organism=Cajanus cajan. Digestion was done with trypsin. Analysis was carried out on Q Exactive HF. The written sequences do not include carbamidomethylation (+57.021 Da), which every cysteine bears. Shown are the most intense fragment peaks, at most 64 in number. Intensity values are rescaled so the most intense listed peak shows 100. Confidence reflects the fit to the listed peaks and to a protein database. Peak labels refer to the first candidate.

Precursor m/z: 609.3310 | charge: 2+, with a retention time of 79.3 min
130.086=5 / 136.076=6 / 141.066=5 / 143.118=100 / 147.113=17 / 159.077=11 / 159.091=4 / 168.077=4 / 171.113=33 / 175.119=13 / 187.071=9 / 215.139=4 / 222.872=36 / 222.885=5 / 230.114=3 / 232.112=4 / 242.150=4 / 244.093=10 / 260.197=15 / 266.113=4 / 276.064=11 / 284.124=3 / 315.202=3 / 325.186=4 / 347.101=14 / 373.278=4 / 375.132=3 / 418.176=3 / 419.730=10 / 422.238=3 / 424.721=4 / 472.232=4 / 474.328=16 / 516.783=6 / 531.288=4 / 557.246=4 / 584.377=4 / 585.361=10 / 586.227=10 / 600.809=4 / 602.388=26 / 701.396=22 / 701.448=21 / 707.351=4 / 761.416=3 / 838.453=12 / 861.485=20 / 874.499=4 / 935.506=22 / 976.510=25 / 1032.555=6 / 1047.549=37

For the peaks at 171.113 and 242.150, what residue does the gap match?
It works out to 71.037, which fits alanine (A) (residue mass 71.037).

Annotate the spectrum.
147.11 (y1), 260.20 (y2), 373.28 (y3), 474.33 (y4), 602.39 (y5), 861.49 (y7), 976.51 (y8), 1047.55 (y9), 171.11 (b2), 242.15 (b3), 130.09 (y1-NH3), 584.38 (y5-H2O), 585.36 (y5-NH3), 422.24 (y7-H2O^2), 143.12 (a2), 159.08 (int. AD-CO), 187.07 (int. AD), 215.14 (int. TI), 230.11 (int. QT), 276.06 (int. DC), 347.10 (int. ADC), 375.13 (int. DCV)

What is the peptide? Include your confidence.
  GIADCVQTIIK, probability 99%